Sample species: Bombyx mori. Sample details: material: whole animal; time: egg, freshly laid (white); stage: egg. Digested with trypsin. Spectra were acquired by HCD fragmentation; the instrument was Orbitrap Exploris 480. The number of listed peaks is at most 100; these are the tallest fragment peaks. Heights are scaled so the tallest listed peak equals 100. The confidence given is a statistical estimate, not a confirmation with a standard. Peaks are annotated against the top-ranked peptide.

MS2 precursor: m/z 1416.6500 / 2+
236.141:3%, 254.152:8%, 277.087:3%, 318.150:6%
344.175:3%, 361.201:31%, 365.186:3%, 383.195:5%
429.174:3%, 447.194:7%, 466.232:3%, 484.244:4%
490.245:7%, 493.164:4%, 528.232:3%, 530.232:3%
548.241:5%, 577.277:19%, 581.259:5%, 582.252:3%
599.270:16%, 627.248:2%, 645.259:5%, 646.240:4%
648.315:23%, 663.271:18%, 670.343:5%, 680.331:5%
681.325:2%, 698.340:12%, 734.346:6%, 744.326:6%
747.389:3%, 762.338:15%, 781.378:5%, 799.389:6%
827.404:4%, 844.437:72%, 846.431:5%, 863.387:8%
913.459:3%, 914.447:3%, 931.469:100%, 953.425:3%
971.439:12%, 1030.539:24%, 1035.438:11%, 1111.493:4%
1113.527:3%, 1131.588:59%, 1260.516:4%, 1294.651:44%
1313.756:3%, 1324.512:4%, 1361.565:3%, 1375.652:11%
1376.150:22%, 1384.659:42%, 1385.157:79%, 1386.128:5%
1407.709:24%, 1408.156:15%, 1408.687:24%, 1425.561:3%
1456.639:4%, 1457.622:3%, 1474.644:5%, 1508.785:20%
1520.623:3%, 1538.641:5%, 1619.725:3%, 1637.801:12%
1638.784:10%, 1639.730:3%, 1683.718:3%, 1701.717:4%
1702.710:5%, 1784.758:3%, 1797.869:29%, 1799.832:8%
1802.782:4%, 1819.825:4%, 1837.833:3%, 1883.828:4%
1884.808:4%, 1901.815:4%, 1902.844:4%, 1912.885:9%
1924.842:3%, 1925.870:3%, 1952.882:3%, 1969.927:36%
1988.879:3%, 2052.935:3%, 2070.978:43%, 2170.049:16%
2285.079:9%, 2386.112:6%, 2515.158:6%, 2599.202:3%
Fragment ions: y2 +WR 361.20, y3 +E 490.25, y4 +S 577.28, y5 +A 648.32, y6 +V 747.39, y7 +P 844.44, y8 +S 931.47, y9 +V 1030.54, y10 +T 1131.59, y11 +Y 1294.65, y13 +TL 1508.79, y15 +C[Carbamidomethyl]E 1797.87, y16 +D 1912.89, y17 +G 1969.93, y18 +T 2070.98, y19 +V 2170.05, y21 +TD 2386.11, y22 +E 2515.16, b2 +[Acetyl]-KM[Oxidation] 318.15, b3 +E 447.19, b4 +T 548.24, b5 +D 663.27, b6 +V 762.34, b7 +T 863.39, b9 +GD 1035.44, b11 +C[Carbamidomethyl]E 1324.51, b12 +T 1425.56, b13 +L 1538.64, b14 +Y 1701.72, b16 +TV 1901.82, b17 +S 1988.88, y2-NH3 344.18, y7-NH3 827.40, y8-H2O 913.46, y8-NH3 914.45, y17-NH3 1952.88, y18-H2O 2052.94, b2-CH4SO 254.15, b3-CH4SO 383.20, b4-CH4SO 484.24, b4-H2O 530.23, b5-CH4SO 599.27, b5-H2O 645.26, b5-NH3 646.24, b6-CH4SO 698.34, b6-H2O 744.33, b7-CH4SO 799.39, b9-CH4SO 971.44, b11-CH4SO 1260.52, b12-CH4SO 1361.57, b13-CH4SO 1474.64, b13-H2O 1520.62, b15-H2O 1784.76, b16-CH4SO 1837.83, b16-H2O 1883.83, b16-NH3 1884.81, a6 734.35, int(M[Oxidation]E) 277.09, int(M[Oxidation]ETD) 493.16, b14 isotope 1702.71
Putative peptide: [Acetyl]-KM[Oxidation]ETDVTGDC[Carbamidomethyl]ETLYTVSPVASEWR
Estimated confidence: fairly confident
Calculated mass: 2831.2630 Da
Mass error: +7.9 ppm
Bonds covered: 20 of 23
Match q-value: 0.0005
Order taken from the database: K1-M2, C10-E11, W23-R24